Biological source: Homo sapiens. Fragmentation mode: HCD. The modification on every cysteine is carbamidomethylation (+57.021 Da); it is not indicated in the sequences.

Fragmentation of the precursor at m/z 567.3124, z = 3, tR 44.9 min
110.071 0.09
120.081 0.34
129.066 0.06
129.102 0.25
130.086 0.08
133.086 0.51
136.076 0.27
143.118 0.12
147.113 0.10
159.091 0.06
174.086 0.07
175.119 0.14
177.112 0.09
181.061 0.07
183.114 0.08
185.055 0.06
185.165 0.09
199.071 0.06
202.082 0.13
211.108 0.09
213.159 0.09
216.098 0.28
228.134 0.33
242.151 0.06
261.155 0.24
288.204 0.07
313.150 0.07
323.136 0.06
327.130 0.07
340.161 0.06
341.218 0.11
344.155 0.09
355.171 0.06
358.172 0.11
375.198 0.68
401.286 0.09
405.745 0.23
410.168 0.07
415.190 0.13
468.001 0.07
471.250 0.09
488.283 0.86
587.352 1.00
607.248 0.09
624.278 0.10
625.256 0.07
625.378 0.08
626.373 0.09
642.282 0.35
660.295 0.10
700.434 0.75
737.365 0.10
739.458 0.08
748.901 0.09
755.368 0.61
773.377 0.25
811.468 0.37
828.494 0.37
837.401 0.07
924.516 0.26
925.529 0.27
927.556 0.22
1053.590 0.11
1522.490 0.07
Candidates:
1. SQQASGTIVQIVINNK: 0.90
Elemental formula: C72H126N22O25
Measured neutral mass: 1698.915 Da
Identified fragments:
y1-H2O	129.10
y1-NH3	130.09
y1	147.11
IV-CO internal	185.17
b2-NH3	199.07
IV internal	213.16
b2	216.10
VQ internal	228.13
QI internal	242.15
y2	261.16
b3-NH3	327.13
IVQ internal	341.22
b3	344.16
y3-NH3	358.17
y3	375.20
b4	415.19
y4	488.28
y5	587.35
b7-H2O	642.28
b7	660.30
y6	700.43
b8-H2O	755.37
b8	773.38
y7-NH3	811.47
y7	828.49
y8	927.56